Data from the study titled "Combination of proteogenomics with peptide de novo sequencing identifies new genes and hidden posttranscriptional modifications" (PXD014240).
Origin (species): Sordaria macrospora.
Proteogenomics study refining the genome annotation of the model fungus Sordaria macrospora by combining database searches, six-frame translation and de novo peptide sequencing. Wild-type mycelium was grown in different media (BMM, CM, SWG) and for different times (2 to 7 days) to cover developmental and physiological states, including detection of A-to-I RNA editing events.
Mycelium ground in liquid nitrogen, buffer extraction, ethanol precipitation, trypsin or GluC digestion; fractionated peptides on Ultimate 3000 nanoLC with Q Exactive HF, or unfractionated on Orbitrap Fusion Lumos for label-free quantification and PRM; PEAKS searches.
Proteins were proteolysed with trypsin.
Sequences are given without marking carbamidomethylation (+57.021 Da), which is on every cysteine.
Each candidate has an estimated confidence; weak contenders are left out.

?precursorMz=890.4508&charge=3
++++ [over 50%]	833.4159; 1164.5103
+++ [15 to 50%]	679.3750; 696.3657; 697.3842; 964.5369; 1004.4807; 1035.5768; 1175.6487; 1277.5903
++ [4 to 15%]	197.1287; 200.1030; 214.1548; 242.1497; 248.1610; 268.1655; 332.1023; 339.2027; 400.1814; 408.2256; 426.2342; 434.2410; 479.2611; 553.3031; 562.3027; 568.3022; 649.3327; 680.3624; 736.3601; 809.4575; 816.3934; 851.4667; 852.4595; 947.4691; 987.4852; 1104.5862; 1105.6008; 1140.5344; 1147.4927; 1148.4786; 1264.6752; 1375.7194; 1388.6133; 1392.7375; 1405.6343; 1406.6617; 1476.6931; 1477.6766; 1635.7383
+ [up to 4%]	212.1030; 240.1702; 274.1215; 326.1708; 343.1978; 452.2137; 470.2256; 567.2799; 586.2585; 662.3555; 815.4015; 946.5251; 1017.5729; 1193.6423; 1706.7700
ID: QLTSGPLPGLASAAQICGNPSSQWTK
Probability: 99%
Other possibilities: none found
Mods: only the fixed ones | Matched intensity: 85% | From protein: Cyclin-D1-binding protein 1-like N-terminal domain-containing protein (SMACR_03319, A0A8S8ZXM3) | Location: 103-128 | Observed mass: 2668.331 Da
Peaks accounted for: int(AQ) = 200.1030 | int(NP) = 212.1030 | a2 = 214.1548 | b2 = 242.1497 | y2 = 248.1610 | int(GPL) = 268.1655 | int(IC) = 274.1215 | b3-NH3 = 326.1708 | int(CGN) = 332.1023 | int(PGLA) = 339.2027 | b3 = 343.1978 | int(PSSQ) = 400.1814 | int(PGLAS) = 426.2342 | y3 = 434.2410 | b5-NH3 = 470.2256 | y4 = 562.3027 | b6-NH3 = 567.2799 | int(PSSQW) = 586.2585 | y5 = 649.3327 | b7-H2O = 679.3750 | b7-NH3 = 680.3624 | b7 = 697.3842 | y6 = 736.3601 | y7-H2O = 815.4015 | y7-NH3 = 816.3934 | y7 = 833.4159 | b9 = 851.4667 | b10-H2O = 946.5251 | y8 = 947.4691 | b10 = 964.5369 | y9 = 1004.4807 | b11-H2O = 1017.5729 | b11 = 1035.5768 | b12-H2O = 1104.5862 | b12-NH3 = 1105.6008 | y10-NH3 = 1147.4927 | y10 = 1164.5103 | b13-H2O = 1175.6487 | b13 = 1193.6423 | b14 = 1264.6752 | y11 = 1277.5903 | b15-NH3 = 1375.7194 | y12-NH3 = 1388.6133 | b15 = 1392.7375 | y12 = 1405.6343 | y13 = 1476.6931